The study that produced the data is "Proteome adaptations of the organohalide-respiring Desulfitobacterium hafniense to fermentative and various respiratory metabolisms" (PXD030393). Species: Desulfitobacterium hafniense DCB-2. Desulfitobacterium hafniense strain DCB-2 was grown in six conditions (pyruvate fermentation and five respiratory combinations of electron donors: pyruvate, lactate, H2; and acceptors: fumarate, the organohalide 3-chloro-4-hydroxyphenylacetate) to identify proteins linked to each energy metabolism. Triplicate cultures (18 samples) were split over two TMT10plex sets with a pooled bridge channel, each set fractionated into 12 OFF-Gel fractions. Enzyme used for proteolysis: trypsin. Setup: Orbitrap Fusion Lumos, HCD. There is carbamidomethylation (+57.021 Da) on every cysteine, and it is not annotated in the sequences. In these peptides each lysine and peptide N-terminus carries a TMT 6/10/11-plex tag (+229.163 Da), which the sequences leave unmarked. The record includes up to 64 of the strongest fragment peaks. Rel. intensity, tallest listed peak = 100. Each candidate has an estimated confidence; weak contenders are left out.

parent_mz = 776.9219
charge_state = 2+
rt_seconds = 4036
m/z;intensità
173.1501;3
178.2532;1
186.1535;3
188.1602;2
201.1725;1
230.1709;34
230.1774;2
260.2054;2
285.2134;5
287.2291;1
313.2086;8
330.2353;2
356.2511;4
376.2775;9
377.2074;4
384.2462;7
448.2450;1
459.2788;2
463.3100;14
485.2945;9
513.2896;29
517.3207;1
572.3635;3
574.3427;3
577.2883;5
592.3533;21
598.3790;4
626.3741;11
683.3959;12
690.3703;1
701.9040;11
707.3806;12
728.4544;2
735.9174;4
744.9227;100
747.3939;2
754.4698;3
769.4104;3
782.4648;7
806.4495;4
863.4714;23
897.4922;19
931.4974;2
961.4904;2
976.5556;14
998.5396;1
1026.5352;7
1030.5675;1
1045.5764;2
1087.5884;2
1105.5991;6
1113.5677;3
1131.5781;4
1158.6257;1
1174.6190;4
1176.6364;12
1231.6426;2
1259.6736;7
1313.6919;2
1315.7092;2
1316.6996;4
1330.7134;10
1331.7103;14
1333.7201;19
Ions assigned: 376.2775 [y1 +K], 463.3100 [y2 +S], 592.3533 [y3 +E], 707.3806 [y4 +D], 806.4495 [y5 +V], 863.4714 [y6 +G], 976.5556 [y7 +I], 1105.5991 [y8 +E], 1176.6364 [y9 +A], 377.2074 [b1 +M[Oxidation]], 448.2450 [b2 +A], 577.2883 [b3 +E], 690.3703 [b4 +I], 747.3939 [b5 +G], 961.4904 [b7 +VD], 574.3427 [y3-H2O], 1087.5884 [y8-H2O], 1158.6257 [y9-H2O], 384.2462 [b2-CH4SO], 513.2896 [b3-CH4SO], 626.3741 [b4-CH4SO], 683.3959 [b5-CH4SO], 782.4648 [b6-CH4SO], 897.4922 [b7-CH4SO], 1026.5352 [b8-CH4SO], 1113.5677 [b9-CH4SO], 744.9227 [prec-CH4SO++], 230.1709 [tag ion]
Match: M[Oxidation]AEIGVDESK, 99%
Chemical formula: C60[13C]8H115N13[15N]2O23S | Monoisotopic mass: 1551.8220 Da | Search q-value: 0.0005 | From protein: Glycolate oxidase iron-sulfur subunit (Dhaf_4384, B8FVI7) | Location: 286-295 | Protein's organism: Desulfitobacterium hafniense | Neutral mass: 1551.829 Da | Order not fixed by the main ion series: none